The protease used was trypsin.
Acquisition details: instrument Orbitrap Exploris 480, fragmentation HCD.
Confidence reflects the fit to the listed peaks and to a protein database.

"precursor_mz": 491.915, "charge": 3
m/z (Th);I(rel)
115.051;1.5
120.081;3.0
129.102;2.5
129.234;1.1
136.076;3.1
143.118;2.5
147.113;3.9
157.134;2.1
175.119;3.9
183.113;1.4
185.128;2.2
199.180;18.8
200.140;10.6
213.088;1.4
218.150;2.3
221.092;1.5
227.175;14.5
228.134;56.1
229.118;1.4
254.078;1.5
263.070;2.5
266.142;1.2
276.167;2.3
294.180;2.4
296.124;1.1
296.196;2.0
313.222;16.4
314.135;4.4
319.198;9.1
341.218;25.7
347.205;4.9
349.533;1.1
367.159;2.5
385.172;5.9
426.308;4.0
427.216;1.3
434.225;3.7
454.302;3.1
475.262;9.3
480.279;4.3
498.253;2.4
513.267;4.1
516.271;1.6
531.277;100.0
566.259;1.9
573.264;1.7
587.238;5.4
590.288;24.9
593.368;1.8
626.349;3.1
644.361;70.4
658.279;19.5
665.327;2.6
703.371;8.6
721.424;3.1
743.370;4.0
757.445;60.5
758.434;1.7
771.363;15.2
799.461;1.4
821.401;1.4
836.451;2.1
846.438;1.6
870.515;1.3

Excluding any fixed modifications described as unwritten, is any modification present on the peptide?
Nope.

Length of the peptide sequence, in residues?
It contains 13 residues.

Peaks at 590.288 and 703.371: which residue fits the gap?
The distance between the peaks is 113.083, which fits the residue mass of leucine or isoleucine (L/I), 113.084.

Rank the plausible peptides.
DRDAEALIDQATR, probability 99%

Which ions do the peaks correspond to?
590.288 = y5 | 658.279 = b6 | 771.363 = b7 | 475.262 = y4 | 703.371 = y6 | 587.238 = b5 | 347.205 = y3 | 743.370 = a7 | 175.119 = y1 | 276.167 = y2 | 573.264 = y5-NH3 | 221.092 = b4-NH3++
Probable co-eluting peptide: GGIIIPDTAK [z=2] - 115.051 = b2 | 147.113 = y1 | 218.150 = y2 | 228.134 = b3 | 319.198 = y3 | 341.218 = b4 | 434.225 = y4 | 454.302 = b5 | 531.277 = y5 | 644.361 = y6 | 757.445 = y7